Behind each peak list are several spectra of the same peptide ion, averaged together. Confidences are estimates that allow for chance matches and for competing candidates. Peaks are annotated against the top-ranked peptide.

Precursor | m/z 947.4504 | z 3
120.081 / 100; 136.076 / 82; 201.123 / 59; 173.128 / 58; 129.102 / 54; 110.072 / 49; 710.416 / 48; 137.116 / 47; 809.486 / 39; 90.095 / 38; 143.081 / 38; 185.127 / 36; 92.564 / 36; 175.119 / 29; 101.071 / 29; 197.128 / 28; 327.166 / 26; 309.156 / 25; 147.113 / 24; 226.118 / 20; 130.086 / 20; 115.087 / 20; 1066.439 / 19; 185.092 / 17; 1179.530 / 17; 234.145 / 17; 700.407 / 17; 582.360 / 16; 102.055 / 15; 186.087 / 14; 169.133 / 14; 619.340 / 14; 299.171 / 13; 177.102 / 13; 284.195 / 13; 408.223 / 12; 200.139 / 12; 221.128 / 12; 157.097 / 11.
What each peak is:
  147.113 y1
  234.145 y2
  619.340 y6
  1066.439 y10
  1179.530 y11
  201.123 b2
  129.102 y1-H2O
  130.086 y1-NH3
  173.128 a2
  101.071 imm(Q)
  102.055 imm(E)
  120.081 imm(F)
Candidate: SLAQEGATSSAVGFNIQLNDCDTNVASK - tentative, 60%

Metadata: Sample organism: Escherichia coli. Spectra were acquired by HCD fragmentation.